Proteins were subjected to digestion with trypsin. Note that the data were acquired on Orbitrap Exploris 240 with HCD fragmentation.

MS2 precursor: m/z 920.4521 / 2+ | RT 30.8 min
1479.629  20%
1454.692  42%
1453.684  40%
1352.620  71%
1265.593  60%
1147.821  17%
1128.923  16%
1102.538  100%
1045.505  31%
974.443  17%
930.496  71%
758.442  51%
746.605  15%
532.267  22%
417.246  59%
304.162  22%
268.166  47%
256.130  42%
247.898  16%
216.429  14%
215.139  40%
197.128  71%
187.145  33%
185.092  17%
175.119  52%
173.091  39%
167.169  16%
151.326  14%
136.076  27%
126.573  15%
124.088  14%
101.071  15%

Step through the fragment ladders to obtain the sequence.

In neutral form, the 2+ precursor at m/z 920.4521 has a mass of 1838.890 Da.

y series (read from the C-terminus; start 19.018, water plus a proton):
y1 175.119: +156.101 = R
y2 304.162: +129.043 = E
y3 417.246: +113.084 = L/I
y4 532.267: +115.021 = D
y6 758.442: +226.175 = possibly L/I + L/I
y8 930.496: +172.054 = a gap that may be D + G (this step gives no order)
y9 1045.505: +115.009 = D
y10 1102.538: +57.033 = G
y11 1265.593: +163.055 = Y
y12 1352.620: +87.027 = S
y13 1453.684: +101.064 = T
Delta (MH+ - last y): 386.21 = residues left unassigned

Combined: {386.21}TSYGD{172.054}{226.175}DLER. These steps give only the mass of each gap. Each L may be isoleucine.

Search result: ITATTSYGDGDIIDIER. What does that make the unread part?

386.21 Da is ITAT, whose residues add up to 386.217.
172.054 Da is GD, whose residues add up to 172.048.
226.175 Da is II, whose residues add up to 226.168.
The peptide's calculated mass is 1838.890 Da.

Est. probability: 99%
Explained peaks: [(136.08, "Imm-Y"), (173.09, "internal-TA"), (175.12, "y1"), (187.15, "a2"), (197.13, "b2-18"), (215.14, "b2"), (268.17, "b3-18"), (304.16, "y2"), (417.25, "y3"), (532.27, "y4"), (758.44, "y6"), (930.50, "y8"), (1045.51, "y9"), (1102.54, "y10"), (1265.59, "y11"), (1352.62, "y12"), (1453.68, "y13"), (1454.69, "y13 M+1")]